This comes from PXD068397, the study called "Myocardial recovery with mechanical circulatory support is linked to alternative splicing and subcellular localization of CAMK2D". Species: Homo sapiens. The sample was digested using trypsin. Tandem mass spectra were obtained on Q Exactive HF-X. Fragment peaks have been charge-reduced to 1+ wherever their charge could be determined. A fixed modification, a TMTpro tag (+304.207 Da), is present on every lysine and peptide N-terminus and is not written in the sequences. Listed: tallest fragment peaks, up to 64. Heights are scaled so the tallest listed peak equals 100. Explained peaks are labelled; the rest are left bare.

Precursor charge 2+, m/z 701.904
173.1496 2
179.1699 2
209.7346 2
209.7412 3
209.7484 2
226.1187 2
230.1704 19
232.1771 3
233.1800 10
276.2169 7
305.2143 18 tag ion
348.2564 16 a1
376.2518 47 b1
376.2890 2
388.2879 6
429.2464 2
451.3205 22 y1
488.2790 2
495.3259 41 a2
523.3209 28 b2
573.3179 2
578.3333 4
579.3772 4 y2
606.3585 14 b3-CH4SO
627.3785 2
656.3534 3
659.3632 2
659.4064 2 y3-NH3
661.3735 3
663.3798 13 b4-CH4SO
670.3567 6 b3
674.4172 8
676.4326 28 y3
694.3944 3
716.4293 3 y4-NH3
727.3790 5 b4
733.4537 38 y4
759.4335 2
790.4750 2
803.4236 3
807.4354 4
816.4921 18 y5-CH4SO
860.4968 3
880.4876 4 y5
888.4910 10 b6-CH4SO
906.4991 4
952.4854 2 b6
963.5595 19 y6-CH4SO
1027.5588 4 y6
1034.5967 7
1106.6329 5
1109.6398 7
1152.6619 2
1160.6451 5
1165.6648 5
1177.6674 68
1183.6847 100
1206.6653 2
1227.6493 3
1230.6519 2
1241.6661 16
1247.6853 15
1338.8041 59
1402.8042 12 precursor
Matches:
1) AFM[+15.9949]GPQK | confident, 99%
Modifications: oxidation on M3 | Elemental formula: C51[13C]14H105N11[15N]4O16S | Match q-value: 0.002 | Measured neutral mass: 1401.793 Da | Residues the ladder does not order: none